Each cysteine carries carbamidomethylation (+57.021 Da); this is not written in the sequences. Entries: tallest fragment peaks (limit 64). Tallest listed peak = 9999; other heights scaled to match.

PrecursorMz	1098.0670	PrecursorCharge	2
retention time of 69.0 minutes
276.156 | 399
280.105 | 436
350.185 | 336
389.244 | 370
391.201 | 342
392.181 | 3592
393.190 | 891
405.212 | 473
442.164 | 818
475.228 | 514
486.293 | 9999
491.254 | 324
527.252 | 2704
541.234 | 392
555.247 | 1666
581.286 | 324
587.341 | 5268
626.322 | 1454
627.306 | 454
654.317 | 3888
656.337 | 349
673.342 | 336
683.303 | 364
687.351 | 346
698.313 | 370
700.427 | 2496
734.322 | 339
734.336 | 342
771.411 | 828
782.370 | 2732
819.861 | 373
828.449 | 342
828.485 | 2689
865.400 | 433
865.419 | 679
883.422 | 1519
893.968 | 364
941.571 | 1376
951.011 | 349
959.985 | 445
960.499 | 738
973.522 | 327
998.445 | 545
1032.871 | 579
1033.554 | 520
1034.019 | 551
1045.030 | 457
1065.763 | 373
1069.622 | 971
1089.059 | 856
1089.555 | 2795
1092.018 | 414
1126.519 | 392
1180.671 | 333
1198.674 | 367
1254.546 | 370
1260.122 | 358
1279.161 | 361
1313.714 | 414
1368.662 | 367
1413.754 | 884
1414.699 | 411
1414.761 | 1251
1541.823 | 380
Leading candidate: no confident match

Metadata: This one is from Adineta vaga. Recorded for this sample: material: whole animal soluble protein extract. The protease used was trypsin. The instrument used was timsTOF Pro.